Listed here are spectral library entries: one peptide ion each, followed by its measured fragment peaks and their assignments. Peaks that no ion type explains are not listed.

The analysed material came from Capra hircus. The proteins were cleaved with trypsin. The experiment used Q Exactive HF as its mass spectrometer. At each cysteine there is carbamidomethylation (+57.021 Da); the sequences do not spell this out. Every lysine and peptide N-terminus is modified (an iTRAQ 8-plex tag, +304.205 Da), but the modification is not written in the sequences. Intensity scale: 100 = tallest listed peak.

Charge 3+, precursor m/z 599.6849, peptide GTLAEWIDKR
102.05 15 imm. E
112.09 9 imm. R-NH3
158.09 7 y1-NH3
159.09 49 imm. W
175.12 54 y1
304.21 100 y2++
305.21 21 cleaved tag
362.23 28 b1
435.28 11 a2
445.27 18 b2-H2O
463.28 39 b2
511.31 11 y5++
548.36 10 a3
558.35 7 b3-H2O
576.36 30 b3
590.38 9 y2-NH3
607.42 51 y2
647.40 29 b4
705.41 8 y3-NH3
722.44 9 y3
776.44 43 b5
835.52 9 y4
962.53 8 b6
1021.60 13 y5
1150.64 9 y6
1190.63 10 b8
1221.69 10 y7
1334.77 7 y8
Estimated confidence: 99%

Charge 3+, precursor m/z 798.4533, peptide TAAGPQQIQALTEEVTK
101.07 53 imm. Q
200.10 9 AAG internal
226.12 23 AGP internal
283.14 18 GPQ internal
305.21 27 cleaved tag
354.18 24 PQQ internal
360.14 10 TEE internal
406.25 22 b1
411.20 17 GPQQ internal
451.32 57 y1
477.29 29 b2
520.34 12 a3
548.33 74 b3
552.36 47 y2
605.35 100 b4
651.43 27 y3
780.47 18 y4
830.47 53 b6
909.51 11 y5
958.52 78 b7
1071.62 32 b8
1199.65 10 b9
Estimated confidence: 99%